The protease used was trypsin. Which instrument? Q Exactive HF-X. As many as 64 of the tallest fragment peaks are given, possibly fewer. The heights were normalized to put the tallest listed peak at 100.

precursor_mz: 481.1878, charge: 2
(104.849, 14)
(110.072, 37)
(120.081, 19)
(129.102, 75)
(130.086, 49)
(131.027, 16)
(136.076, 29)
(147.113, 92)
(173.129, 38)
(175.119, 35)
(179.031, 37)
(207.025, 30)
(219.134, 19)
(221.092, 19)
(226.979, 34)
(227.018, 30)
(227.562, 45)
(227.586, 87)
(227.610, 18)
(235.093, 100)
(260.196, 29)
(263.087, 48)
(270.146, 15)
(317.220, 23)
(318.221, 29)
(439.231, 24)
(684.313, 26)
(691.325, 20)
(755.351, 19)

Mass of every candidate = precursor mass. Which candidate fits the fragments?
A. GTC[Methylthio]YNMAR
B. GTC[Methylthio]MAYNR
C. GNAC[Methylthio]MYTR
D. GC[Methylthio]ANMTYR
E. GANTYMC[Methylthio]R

(D)
Matched b and y ions stand at 1 for A, 1 for B, 2 for C, 5 for D and 1 for E.

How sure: confident
Ion assignments: a2 at 179.03 | y1 at 175.12 | b2 at 207.03 | Imm-Y at 136.08 | y5 at 684.31 | y3 at 439.23 | y6 at 755.35